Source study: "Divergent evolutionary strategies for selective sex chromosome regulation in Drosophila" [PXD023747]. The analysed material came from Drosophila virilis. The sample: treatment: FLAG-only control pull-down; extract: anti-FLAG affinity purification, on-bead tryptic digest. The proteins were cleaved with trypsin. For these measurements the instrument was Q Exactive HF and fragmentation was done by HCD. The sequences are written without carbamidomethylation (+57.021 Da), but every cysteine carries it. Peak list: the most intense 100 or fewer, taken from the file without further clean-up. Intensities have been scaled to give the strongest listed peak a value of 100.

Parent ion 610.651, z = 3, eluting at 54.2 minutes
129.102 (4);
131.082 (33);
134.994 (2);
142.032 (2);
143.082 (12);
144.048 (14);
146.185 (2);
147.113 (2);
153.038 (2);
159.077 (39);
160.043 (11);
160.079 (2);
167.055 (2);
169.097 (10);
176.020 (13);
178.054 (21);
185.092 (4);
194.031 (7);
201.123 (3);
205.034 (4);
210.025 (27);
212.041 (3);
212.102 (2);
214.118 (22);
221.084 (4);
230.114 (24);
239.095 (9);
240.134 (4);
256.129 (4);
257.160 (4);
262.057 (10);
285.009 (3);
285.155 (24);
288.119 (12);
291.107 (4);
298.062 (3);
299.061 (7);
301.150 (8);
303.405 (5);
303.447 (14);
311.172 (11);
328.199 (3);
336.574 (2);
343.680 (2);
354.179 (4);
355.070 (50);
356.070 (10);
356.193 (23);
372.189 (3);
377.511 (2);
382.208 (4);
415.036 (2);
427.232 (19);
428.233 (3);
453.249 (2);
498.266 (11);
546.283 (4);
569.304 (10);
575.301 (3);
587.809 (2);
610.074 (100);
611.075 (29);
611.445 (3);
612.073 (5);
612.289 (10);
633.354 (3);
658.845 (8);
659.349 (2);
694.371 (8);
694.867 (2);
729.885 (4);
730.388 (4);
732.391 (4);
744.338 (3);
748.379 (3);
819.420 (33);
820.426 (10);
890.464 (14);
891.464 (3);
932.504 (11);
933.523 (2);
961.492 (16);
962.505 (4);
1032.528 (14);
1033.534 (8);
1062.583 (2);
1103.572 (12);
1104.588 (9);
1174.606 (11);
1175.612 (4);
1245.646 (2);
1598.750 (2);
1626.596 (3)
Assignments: y1-H2O (129.102), a2 (131.082), y1 (147.113), b2 (159.077), b2 iso1 (160.079), y2-NH3 (201.123), b3-H2O (212.102), int. AAA (214.118), b3 (230.114), int. AAAA (285.155), int. SEA (288.119), b4 (301.150), b5-H2O (354.179), b5 (372.189), y13(2+) (587.809), y6 (633.354), y15(2+) (658.845), y15(2+) iso1 (659.349), y16(2+) (694.371), y16(2+) iso1 (694.867), y17(2+) (729.885), y17(2+) iso1 (730.388), y7 (748.379), y8 (819.420), y8 iso1 (820.426), y9 (890.464), y9 iso1 (891.464), y10 (961.492), y11 (1032.528), y11 iso1 (1033.534), y12 (1103.572), y13 (1174.606), y13 iso1 (1175.612), y14 (1245.646)
Peptide: SAAAAAAAAAAAAAADKSEAAK
Estimated confidence: near certain, 99%
Other contenders: -
Mods: none
Formula: C75H128N24O29
Monoisotopic mass: 1828.9279 Da
Share of listed intensity explained: 38%
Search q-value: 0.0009
From protein: SANT domain-containing protein (Dvir\GJ16605, A0A0Q9W733)
Residues: 932-953
Residues whose order the peaks leave open: S1-A2, K17-A21